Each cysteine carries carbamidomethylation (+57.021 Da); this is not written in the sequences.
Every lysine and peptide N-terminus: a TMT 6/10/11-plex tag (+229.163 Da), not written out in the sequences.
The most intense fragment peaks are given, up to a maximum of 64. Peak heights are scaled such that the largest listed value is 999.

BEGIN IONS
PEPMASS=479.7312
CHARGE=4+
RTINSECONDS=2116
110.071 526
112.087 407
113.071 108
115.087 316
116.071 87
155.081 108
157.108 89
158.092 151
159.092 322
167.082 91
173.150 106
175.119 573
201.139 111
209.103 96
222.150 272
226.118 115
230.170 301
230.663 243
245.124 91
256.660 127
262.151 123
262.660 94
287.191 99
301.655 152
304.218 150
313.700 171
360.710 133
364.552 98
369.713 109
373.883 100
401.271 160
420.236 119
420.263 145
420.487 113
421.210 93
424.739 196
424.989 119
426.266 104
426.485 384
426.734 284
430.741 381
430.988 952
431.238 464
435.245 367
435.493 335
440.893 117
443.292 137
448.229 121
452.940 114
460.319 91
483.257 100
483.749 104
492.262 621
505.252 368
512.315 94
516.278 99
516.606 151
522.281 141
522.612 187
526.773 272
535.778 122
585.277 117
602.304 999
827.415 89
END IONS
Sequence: GRS[Phospho]RS[Phospho]PQRPGWSR
Chance of being right: 99%
Mods: phosphorylation on S3 and phosphorylation on S5 | Precursor error: +1.4 ppm | Matched intensity: 42% | Backbone bonds with an ion: 8 of 12 | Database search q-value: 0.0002 | Organism: Homo sapiens | Observed mass: 1914.896 Da | Stretches of unproven order: S3-S5, P6-R8
Matched peaks:
m/z 112.087: Imm-R-NH3
m/z 157.108: y1-H2O+
m/z 158.092: y1-NH3+
m/z 159.092: Imm-W
m/z 175.119: y1+
m/z 222.150: b2++
m/z 230.170: intact tag
m/z 245.124: y2-NH3+
m/z 256.660: b3-H3PO4++
m/z 262.151: y2+
m/z 287.191: b1+
m/z 301.655: y5++
m/z 426.266: b2-NH3+
m/z 443.292: b2+
m/z 448.229: y3+
m/z 483.257: y8-H2O++
m/z 483.749: y8-NH3++
m/z 492.262: y8++
m/z 505.252: y4+
m/z 512.315: b3-H3PO4+
m/z 526.773: y9-H3PO4++
m/z 585.277: y5-NH3+
m/z 602.304: y5+

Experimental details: Organism(s): Homo sapiens. Recorded for this sample: strain: HuCCT1; material: biliary tract cancer cells; extract: IMAC phosphopeptide enrichment. Proteins were proteolysed with trypsin. What were the spectra measured on? Q Exactive.